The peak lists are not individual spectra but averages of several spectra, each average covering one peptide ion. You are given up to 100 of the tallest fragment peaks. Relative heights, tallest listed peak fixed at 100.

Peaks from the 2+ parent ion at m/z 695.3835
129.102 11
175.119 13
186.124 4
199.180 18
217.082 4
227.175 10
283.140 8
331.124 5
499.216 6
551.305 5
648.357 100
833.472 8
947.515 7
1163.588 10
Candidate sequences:
1) ILSENGKPPAAHR | almost certain, 99%
Modifications: none | Monoisotopic mass: 1388.7524 Da | Intensity explained: 88% | Bonds covered: 6 of 12 | From protein: Multicopper oxidase CueO (cueO, P36649) | Residues: 454-466
Ion assignments:
y6 648.357
a2 199.180
y1 175.119
b2 227.175
y11 1163.588
y8 833.472
y9 947.515
y5 551.305
int SEN 331.124
int SE 217.082
int GK 186.124

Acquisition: Sample source (organism): Escherichia coli. Method used for fragmentation: HCD.